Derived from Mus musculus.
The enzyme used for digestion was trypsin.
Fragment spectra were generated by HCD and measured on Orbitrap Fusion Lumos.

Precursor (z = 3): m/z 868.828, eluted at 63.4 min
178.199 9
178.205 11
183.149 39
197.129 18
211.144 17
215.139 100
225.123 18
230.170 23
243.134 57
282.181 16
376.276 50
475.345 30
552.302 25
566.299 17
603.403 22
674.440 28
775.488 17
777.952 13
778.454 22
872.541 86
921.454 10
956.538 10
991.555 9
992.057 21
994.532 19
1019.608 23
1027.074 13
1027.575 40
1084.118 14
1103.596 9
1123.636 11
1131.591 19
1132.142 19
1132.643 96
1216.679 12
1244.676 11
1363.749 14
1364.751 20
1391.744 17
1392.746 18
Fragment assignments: 376.276 = y1 +K(tmt), 475.345 = y2 +V, 603.403 = y3 +Q, 674.440 = y4 +A, 775.488 = y5 +T, 872.541 = y6 +P, 1019.608 = y7 +F, 777.952 = y11++, 991.555 = y15++, 1027.074 = y16++ +A, 1132.142 = y18++ +PI, 243.134 = b2 +EL, 1123.636 = y18-NH3++, 225.123 = b2-H2O, 215.139 = a2, 183.149 = internal-PI-CO, 197.129 = internal-VP, 211.144 = internal-PI, 282.181 = internal-PIA, 230.170 = tag ion, 778.454 = y11++ isotope, 992.057 = y15++ isotope
Possible sequences:
- ELVPIAAQLDREHLFPTAQVK(tmt) [99%]
Modified residues: a TMT 6/10/11-plex tag on K21
Elemental formula: C116[13C]4H195N30[15N]O33
Backbone bonds with an ion: 12 of 20
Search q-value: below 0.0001
Order taken from the database: E1-L2, P4-I5, A7-D10, R11-L14